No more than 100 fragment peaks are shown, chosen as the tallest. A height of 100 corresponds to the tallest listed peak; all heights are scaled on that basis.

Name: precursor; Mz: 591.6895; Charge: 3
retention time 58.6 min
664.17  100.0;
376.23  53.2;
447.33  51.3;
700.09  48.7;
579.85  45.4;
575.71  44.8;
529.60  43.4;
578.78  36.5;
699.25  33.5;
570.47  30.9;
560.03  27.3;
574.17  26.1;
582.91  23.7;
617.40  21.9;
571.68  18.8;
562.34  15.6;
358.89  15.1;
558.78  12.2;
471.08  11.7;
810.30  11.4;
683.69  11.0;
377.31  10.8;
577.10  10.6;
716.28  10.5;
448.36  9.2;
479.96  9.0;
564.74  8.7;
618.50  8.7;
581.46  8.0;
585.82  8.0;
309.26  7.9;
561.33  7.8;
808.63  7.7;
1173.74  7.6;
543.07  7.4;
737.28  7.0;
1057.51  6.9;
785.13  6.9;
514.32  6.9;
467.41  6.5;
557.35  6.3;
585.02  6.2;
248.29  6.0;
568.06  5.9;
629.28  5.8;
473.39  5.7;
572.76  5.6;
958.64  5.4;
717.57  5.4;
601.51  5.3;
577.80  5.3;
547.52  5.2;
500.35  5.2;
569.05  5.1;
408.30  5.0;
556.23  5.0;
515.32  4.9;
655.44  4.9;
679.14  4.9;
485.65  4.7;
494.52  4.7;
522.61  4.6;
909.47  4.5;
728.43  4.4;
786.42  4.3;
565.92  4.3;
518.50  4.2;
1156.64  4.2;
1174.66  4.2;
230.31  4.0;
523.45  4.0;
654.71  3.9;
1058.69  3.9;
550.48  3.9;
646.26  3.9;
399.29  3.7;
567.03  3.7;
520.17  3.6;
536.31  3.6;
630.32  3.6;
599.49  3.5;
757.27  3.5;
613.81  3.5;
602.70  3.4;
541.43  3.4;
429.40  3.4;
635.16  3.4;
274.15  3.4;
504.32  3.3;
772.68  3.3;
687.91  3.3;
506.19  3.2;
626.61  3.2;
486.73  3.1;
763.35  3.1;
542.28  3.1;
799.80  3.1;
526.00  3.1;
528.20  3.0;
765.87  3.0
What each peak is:
| m/z | ion |
|---|---|
| 376.23 | y(1) +K(+229.16) |
| 447.33 | y(2) +A |
| 617.40 | y(3) +K(+42.01) |
| 358.89 | y(4)^2+ +V |
| 1173.74 | y(9) |
| 728.43 | b(5) |
| 479.96 | b(7)^2+ +TE |
| 1057.51 | b(8) +V |
| 529.60 | b(8)^2+ |
| 1156.64 | b(9) +V |
| 578.78 | b(9)^2+ |
| 664.17 | b(10)^2+ +K(+42.01) |
| 699.25 | b(11)^2+ +A |
| 471.08 | b(2) or b(7)-H2O^2+ |
| 716.28 | y(4) or y(11)^2+ |
| 585.82 | parent-H2O^3+ |
| 377.31 | y(1) isotope |
| 448.36 | y(2) isotope |
| 618.50 | y(3) isotope |
| 1058.69 | b(8) isotope |
| 1174.66 | y(9) isotope |
Call: (+229.16)-IQEAGTEVVK(+42.01)AK(+229.16)
P(correct): 99%
Modified residues: a TMT 6/10/11-plex tag on the N-terminus, acetylation on K10 and a TMT 6/10/11-plex tag on K12 | Elemental formula: C73[13C]8H139N17[15N]2O24 | Calculated mass: 1772.0449 Da | Precursor mass error: +1.0 ppm | Bonds covered: 7 of 11 | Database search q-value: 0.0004 | Protein match: Malate dehydrogenase, mitochondrial (MDH2, P40926) | Position in protein: 230-241 | Neutral mass: 1772.047 Da | Order taken from the database: I1-E3, A4-G5, T6-E7

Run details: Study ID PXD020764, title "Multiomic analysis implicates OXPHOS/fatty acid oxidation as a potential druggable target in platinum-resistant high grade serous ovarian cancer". Sample: Homo sapiens. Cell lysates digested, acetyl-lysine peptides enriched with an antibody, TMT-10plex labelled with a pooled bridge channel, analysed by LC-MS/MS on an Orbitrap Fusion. The sample: material: cells; health: high grade serous ovarian cancer; extract: acetyl-lysine peptide enrichment (acetylome); multiplexed conditions: cell line pairs (platinum-sensitive and resistant), carboplatin 8 h, 24 h or vehicle, plus bridge channel. The peptides come from proteins digested with trypsin. Fragment spectra were generated by CID and measured on Orbitrap Fusion. Fragment masses are of low resolution, good to about 0.5 m/z.